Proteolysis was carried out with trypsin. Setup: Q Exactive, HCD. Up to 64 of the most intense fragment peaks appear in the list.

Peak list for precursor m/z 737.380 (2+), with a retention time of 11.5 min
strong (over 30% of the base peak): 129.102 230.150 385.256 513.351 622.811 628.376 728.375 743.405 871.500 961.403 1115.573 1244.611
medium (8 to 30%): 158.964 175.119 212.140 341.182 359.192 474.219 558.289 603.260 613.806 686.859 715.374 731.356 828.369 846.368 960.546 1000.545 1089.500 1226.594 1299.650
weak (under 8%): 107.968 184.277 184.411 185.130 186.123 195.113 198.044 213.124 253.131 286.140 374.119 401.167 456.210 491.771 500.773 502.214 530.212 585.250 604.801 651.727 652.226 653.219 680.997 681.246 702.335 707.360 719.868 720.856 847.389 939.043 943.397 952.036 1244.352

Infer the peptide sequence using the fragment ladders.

The neutral mass of the precursor (m/z 737.380, 2+) is 1472.745 Da.

In the y series, reading runs from the C-terminus and begins at water plus a proton (19.018):
y1 175.119: +156.101 = R
y3 385.256: +210.137 = a gap (could be L/I + P, in either order)
y4 513.351: +128.095 = K
y5 628.376: +115.025 = D
y6 743.405: +115.029 = D
y7 871.500: +128.095 = K
y8 1000.545: +129.045 = E
y9 1115.573: +115.028 = D
y10 1244.611: +129.038 = E
From the final y ion to the full peptide (MH+): 229.14 = a gap (could be K + T, in either order)

b series, reading in from the N-terminus, initial value a proton (1.007):
b2 230.150: +229.143 = a gap (could be K + T, in either order)
b3 359.192: +129.042 = E
b4 474.219: +115.027 = D
b5 603.260: +129.041 = E
b6 731.356: +128.096 = K
b8 961.403: +230.047 = a gap consistent with D + D
b9 1089.500: +128.097 = K
b11 1299.650: +210.150 = a gap (could be L/I + P, in either order)
Last b ion to MH+ minus water: 156.09 = R

Sequence with mass gaps: [229.143]EDEKDDK[210.150]R.

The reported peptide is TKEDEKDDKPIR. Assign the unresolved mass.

229.143 = TK (calculated 229.143)
210.150 = PI (calculated 210.137)
Whole peptide: calculated 1472.747 Da, measured 1472.745.

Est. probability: 99%
Interpreted peaks: 513.351 -> y4 | 622.811 -> y10²⁺ | 1244.611 -> y10 | 961.403 -> b8 | 230.150 -> b2 | 728.375 -> precursor-H2O²⁺ | 385.256 -> y3 | 1115.573 -> y9 | 871.500 -> y7 | 743.405 -> y6 | 628.376 -> y5 | 175.119 -> y1 | 359.192 -> b3 | 686.859 -> y11²⁺ | 1000.545 -> y8 | 474.219 -> b4 | 613.806 -> y10-H2O²⁺ | 603.260 -> b5 | 731.356 -> b6 | 1089.500 -> b9 | 1299.650 -> b11 | 212.140 -> b2-H2O | 558.289 -> y9²⁺ | 828.369 -> b7-H2O | 341.182 -> b3-H2O | 1226.594 -> y10-H2O | 213.124 -> b2-NH3 | 943.397 -> b8-H2O | 491.771 -> y8-H2O²⁺ | 500.773 -> y8²⁺ | 585.250 -> b5-H2O | 456.210 -> b4-H2O | 374.119 -> internal EDE | 502.214 -> internal KEDE